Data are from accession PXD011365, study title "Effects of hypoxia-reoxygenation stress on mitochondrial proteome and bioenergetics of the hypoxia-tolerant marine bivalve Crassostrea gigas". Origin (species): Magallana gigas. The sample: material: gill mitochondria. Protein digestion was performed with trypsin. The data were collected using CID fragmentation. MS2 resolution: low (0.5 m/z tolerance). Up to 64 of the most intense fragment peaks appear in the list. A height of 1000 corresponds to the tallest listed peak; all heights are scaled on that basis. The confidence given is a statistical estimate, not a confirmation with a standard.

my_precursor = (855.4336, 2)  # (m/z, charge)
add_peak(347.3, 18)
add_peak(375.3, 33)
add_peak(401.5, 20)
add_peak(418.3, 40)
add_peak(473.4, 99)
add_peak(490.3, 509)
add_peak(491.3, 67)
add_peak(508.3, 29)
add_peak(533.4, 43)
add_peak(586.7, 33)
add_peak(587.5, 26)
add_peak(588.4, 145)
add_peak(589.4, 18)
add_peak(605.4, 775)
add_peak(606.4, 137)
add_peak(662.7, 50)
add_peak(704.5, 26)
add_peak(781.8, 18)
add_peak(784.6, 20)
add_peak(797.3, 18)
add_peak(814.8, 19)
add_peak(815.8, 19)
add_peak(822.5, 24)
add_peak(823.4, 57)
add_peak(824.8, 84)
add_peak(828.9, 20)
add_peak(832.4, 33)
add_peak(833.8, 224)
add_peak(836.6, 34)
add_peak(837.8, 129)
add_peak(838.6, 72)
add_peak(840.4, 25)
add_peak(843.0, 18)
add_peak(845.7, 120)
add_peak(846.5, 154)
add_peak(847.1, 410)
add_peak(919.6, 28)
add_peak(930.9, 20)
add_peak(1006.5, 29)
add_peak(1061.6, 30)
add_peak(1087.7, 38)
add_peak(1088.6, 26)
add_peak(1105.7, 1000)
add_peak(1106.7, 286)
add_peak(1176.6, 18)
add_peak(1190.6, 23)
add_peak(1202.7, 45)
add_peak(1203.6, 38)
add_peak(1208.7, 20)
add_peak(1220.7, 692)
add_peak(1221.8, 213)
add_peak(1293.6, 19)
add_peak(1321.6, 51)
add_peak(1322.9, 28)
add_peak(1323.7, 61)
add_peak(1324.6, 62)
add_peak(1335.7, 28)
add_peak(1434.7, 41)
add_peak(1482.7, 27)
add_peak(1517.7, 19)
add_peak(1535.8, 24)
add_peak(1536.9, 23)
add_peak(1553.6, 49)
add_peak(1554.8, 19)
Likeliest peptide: RAFDDWSQTTILTR
Match probability: 99%
PTMs: none
Formula: C75H116N22O24
Precursor error: -0.4 ppm
Explained intensity: 70%
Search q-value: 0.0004
Measured neutral mass: 1708.853 Da
Stretches of unproven order: R1-A2, T13-R14
Annotation:
add_peak(347.3, 18) <a3>
add_peak(375.3, 33) <b3>
add_peak(401.5, 20) <n/a>
add_peak(418.3, 40) <n/a>
add_peak(473.4, 99) <b4-NH3>
add_peak(490.3, 509) <b4>
add_peak(491.3, 67) <b4 iso1>
add_peak(508.3, 29) <n/a>
add_peak(533.4, 43) <n/a>
add_peak(586.7, 33) <n/a>
add_peak(587.5, 26) <n/a>
add_peak(588.4, 145) <b5-NH3>
add_peak(589.4, 18) <b5-NH3 iso1>
add_peak(605.4, 775) <b5>
add_peak(606.4, 137) <b5 iso1>
add_peak(662.7, 50) <n/a>
add_peak(704.5, 26) <y6>
add_peak(781.8, 18) <n/a>
add_peak(784.6, 20) <n/a>
add_peak(797.3, 18) <n/a>
add_peak(814.8, 19) <n/a>
add_peak(815.8, 19) <n/a>
add_peak(822.5, 24) <n/a>
add_peak(823.4, 57) <n/a>
add_peak(824.8, 84) <n/a>
add_peak(828.9, 20) <n/a>
add_peak(832.4, 33) <y7>
add_peak(833.8, 224) <n/a>
add_peak(836.6, 34) <n/a>
add_peak(837.8, 129) <n/a>
add_peak(838.6, 72) <n/a>
add_peak(840.4, 25) <n/a>
add_peak(843.0, 18) <n/a>
add_peak(845.7, 120) <n/a>
add_peak(846.5, 154) <p-H2O^2+>
add_peak(847.1, 410) <n/a>
add_peak(919.6, 28) <y8>
add_peak(930.9, 20) <n/a>
add_peak(1006.5, 29) <b8>
add_peak(1061.6, 30) <n/a>
add_peak(1087.7, 38) <y9-H2O>
add_peak(1088.6, 26) <n/a>
add_peak(1105.7, 1000) <y9>
add_peak(1106.7, 286) <y9 iso1>
add_peak(1176.6, 18) <n/a>
add_peak(1190.6, 23) <b10-H2O>
add_peak(1202.7, 45) <y10-H2O>
add_peak(1203.6, 38) <n/a>
add_peak(1208.7, 20) <b10>
add_peak(1220.7, 692) <y10>
add_peak(1221.8, 213) <y10 iso1>
add_peak(1293.6, 19) <n/a>
add_peak(1321.6, 51) <b11>
add_peak(1322.9, 28) <n/a>
add_peak(1323.7, 61) <n/a>
add_peak(1324.6, 62) <n/a>
add_peak(1335.7, 28) <y11>
add_peak(1434.7, 41) <b12>
add_peak(1482.7, 27) <y12>
add_peak(1517.7, 19) <n/a>
add_peak(1535.8, 24) <n/a>
add_peak(1536.9, 23) <n/a>
add_peak(1553.6, 49) <n/a>
add_peak(1554.8, 19) <n/a>